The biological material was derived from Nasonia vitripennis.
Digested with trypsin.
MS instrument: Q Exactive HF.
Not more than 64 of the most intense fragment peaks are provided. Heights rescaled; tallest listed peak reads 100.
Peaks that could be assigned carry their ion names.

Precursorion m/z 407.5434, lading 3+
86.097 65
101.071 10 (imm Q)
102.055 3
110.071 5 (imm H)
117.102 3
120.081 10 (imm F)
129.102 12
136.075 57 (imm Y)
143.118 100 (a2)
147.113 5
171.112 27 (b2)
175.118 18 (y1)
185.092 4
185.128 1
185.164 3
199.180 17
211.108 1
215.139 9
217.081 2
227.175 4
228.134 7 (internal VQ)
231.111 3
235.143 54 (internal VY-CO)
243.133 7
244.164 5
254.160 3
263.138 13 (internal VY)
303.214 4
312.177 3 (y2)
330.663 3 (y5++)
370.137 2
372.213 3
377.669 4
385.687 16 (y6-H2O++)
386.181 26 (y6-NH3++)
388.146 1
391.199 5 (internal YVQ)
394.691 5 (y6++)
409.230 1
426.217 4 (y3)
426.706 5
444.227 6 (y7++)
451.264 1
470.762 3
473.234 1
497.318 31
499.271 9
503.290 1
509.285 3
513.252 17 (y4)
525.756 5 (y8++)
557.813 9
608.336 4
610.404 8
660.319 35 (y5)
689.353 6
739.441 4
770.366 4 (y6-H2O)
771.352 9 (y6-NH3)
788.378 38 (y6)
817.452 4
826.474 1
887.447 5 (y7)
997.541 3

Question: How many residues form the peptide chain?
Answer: The peptide is 10 residues long.

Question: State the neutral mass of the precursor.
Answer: Take the m/z, subtract 1.00728, multiply what remains by 3, and you get 1219.608 Da.

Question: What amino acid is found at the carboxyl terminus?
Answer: R, arginine.

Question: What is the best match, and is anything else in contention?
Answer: AVYVQFSNHR, 0.99

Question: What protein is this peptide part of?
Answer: RRM domain-containing protein (A0A7M7H7S5), residues 141 to 150; number of other genes with the same peptide: 14.

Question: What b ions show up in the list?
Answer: b2.